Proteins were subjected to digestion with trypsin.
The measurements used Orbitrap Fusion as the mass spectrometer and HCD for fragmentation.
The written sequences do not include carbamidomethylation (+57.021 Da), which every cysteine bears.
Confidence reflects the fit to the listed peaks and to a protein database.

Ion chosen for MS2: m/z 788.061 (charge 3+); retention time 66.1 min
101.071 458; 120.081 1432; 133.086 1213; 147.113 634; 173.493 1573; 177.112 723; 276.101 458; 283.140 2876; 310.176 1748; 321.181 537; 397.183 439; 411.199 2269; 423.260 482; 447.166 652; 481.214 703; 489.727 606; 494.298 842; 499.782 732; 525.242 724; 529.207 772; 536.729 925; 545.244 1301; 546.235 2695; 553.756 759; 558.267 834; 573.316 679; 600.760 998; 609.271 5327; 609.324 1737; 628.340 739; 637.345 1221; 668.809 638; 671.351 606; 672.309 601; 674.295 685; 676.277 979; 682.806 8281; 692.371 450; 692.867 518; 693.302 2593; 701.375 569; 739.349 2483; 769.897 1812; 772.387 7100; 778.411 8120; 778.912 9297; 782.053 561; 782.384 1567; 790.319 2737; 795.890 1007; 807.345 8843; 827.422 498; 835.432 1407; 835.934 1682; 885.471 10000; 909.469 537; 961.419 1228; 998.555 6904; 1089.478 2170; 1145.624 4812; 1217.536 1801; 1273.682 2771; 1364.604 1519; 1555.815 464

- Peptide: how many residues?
  Length: 21 residues.

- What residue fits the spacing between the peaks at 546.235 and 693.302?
  The interval measures 147.067 and matches phenylalanine (F), residue mass 147.068.

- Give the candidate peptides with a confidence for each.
  M(ox)GAGNVFNPGQQFILYDAIYK
Confidence: firm, 99%
Other possibilities: none found

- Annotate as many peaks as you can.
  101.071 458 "Imm-Q"; 120.081 1432 "Imm-F"; 133.086 1213 "unassigned"; 147.113 634 "y1"; 173.493 1573 "unassigned"; 177.112 723 "unassigned"; 276.101 458 "b3"; 283.140 2876 "int. PGQ"; 310.176 1748 "y2"; 321.181 537 "unassigned"; 397.183 439 "int. NPGQ"; 411.199 2269 "int. PGQQ"; 423.260 482 "y3"; 447.166 652 "b5"; 481.214 703 "unassigned"; 489.727 606 "unassigned"; 494.298 842 "y4"; 499.782 732 "y8(2+)"; 525.242 724 "unassigned"; 529.207 772 "b6-17"; 536.729 925 "unassigned"; 545.244 1301 "unassigned"; 546.235 2695 "b6"; 553.756 759 "unassigned"; 558.267 834 "int. PGQQF"; 573.316 679 "y9(2+)"; 600.760 998 "unassigned"; 609.271 5327 "unassigned"; 609.324 1737 "y5"; 628.340 739 "y10-18(2+)"; 637.345 1221 "y10(2+)"; 668.809 638 "unassigned"; 671.351 606 "int. PGQQFI"; 672.309 601 "unassigned"; 674.295 685 "unassigned"; 676.277 979 "b7-17"; 682.806 8281 "unassigned"; 692.371 450 "y11-18(2+)"; 692.867 518 "y11-17(2+)"; 693.302 2593 "b7"; 701.375 569 "y11(2+)"; 739.349 2483 "unassigned"; 769.897 1812 "y13-17(2+)"; 772.387 7100 "y6"; 778.411 8120 "y13(2+)"; 778.912 9297 "y13(2+) 13C"; 782.053 561 "parent-18(3+)"; 782.384 1567 "parent-17(3+)"; 790.319 2737 "b8-17"; 795.890 1007 "unassigned"; 807.345 8843 "b8"; 827.422 498 "unassigned"; 835.432 1407 "y14(2+)"; 835.934 1682 "y14(2+) 13C"; 885.471 10000 "y7"; 909.469 537 "unassigned"; 961.419 1228 "b10"; 998.555 6904 "y8"; 1089.478 2170 "b11"; 1145.624 4812 "y9"; 1217.536 1801 "b12"; 1273.682 2771 "y10"; 1364.604 1519 "b13"; 1555.815 464 "y13"

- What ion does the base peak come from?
  m/z 885.471 is y7: the last 7 residues (LYDAIYK), charge 1+.

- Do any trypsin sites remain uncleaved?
  It has none.

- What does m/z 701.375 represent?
  Peak m/z 701.375 -> y11(2+): the last 11 residues (QQFILYDAIYK), charge 2+.